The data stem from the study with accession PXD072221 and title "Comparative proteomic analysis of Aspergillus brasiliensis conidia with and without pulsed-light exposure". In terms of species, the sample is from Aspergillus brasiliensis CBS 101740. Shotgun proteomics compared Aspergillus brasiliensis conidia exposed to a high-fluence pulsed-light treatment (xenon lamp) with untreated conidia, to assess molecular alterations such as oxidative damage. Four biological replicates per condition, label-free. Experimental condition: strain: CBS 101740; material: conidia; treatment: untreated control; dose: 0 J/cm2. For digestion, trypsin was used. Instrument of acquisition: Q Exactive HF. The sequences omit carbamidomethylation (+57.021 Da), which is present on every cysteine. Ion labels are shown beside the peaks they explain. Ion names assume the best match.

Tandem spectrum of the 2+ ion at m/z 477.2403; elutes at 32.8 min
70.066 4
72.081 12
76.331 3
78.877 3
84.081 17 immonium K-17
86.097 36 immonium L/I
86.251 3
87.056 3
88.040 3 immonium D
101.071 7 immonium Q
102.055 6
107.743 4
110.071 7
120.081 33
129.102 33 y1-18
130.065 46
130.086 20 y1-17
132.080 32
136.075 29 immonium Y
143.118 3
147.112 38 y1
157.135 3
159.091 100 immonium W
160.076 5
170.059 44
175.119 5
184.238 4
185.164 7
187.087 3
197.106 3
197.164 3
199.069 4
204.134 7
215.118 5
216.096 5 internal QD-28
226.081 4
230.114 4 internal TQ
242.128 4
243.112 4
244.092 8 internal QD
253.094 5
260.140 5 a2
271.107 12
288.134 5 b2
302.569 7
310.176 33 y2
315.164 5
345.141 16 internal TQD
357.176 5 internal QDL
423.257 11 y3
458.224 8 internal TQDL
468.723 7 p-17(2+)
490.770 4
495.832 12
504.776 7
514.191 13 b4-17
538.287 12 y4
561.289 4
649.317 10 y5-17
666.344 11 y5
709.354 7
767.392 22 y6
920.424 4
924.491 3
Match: WTQDLYK (near certain)
Modified residues: none
Matched intensity: 58%
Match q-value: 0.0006
Protein's organism: Aspergillus brasiliensis
Measured neutral mass: 952.466 Da
Stretches of unproven order: none